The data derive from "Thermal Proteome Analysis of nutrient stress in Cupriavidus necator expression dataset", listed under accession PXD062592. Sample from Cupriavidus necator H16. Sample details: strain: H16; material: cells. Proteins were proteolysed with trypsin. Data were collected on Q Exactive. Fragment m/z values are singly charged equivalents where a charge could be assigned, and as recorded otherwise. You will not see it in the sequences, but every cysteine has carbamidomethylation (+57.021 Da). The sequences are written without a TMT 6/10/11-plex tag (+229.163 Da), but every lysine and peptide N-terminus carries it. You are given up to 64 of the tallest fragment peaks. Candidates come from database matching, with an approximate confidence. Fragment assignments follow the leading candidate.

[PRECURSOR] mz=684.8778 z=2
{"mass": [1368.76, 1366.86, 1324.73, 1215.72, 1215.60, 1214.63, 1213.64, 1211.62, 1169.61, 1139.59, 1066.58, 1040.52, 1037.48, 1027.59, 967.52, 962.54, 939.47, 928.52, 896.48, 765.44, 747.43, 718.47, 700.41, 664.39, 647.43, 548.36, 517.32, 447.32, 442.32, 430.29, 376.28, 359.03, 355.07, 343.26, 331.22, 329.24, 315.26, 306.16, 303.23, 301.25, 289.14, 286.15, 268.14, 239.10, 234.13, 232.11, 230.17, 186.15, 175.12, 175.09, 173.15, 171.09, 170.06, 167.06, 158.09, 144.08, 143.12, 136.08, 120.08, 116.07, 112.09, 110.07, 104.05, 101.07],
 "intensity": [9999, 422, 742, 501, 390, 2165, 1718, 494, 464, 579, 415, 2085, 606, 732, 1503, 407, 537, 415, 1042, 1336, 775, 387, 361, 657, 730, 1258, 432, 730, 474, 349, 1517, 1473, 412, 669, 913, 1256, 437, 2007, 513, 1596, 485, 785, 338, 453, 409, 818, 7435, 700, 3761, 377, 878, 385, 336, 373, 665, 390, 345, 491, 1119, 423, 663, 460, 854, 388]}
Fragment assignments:
  175.12 y1
  939.47 y8
  1040.52 y9
  329.24 b1
  430.29 b2
  517.32 b3
  664.39 b4
  765.44 b5
  896.48 b6
  967.52 b7
  1066.58 b8
  158.09 y1-NH3
  286.15 y2-NH3
  747.43 b5-H2O
  301.25 a1
  1368.76 parent
  101.07 imm(Q)
  104.05 imm(M)
  112.09 imm(R-NH3)
  120.08 imm(F)
  230.17 whole tag
Peptide call: VTSFTMAVQR
P(correct): 99%
Modified residues: only the fixed ones
Elemental formula: C57[13C]4H102N15[15N]O17S
Mass error: -1.7 ppm
Share of listed intensity explained: 56%
Bonds covered: 9 of 9
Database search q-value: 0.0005
From protein: DUF1428 domain-containing protein (H16_A2720, Q0K872)
Position in protein: 51-60
Stretches of unproven order: none